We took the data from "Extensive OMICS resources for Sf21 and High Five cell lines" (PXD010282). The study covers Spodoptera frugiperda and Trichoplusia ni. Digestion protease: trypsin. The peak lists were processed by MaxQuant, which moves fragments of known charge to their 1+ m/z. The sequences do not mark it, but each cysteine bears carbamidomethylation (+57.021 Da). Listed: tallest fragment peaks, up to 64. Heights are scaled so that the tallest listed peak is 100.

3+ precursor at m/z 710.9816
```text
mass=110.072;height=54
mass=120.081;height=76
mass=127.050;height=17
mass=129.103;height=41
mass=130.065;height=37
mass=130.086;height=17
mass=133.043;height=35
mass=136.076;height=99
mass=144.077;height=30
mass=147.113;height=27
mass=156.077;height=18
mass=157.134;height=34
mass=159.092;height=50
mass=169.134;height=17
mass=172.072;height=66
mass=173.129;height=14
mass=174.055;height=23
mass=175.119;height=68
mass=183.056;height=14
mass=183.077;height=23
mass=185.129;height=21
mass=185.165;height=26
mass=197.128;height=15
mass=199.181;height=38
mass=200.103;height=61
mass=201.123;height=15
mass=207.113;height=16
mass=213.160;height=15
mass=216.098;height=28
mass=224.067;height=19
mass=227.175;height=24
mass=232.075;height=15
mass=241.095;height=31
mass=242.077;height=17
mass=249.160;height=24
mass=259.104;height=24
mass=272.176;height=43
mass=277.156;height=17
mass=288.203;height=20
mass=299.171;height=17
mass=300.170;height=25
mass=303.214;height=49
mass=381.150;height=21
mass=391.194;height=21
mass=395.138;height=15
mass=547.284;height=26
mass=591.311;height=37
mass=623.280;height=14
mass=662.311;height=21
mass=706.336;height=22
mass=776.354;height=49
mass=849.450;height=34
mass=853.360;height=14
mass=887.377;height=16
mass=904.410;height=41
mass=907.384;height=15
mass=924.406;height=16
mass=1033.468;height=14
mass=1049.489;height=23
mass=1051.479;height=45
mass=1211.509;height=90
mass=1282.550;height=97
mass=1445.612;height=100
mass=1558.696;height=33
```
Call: NGSQWLYACFQNDEDRK (confidence 0.99)
Mods: only the fixed ones | Molecular formula: C91H131N27O31S | Calculated mass: 2129.9225 Da | Share of listed intensity explained: 60% | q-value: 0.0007
Fragment matches:
ion	m/z
immonium F	120.081
y1-H2O	129.103
y1-NH3	130.086
immonium C(cam)	133.043
immonium Y	136.076
a2	144.077
y1	147.113
immonium W	159.092
b2	172.072
int(SQ)	216.098
int(AC)	232.075
b3-H2O	241.095
b3-NH3	242.077
int(LY-CO)	249.160
b3	259.104
int(WL-CO)	272.176
int(LY)	277.156
int(WL)	300.170
y2	303.214
int(YAC)	395.138
y4	547.284
y5	662.311
y6	776.354
y7	904.410
y8-H2O	1033.468
y8	1051.479
y9	1211.509
y10	1282.550
y11	1445.612
y12	1558.696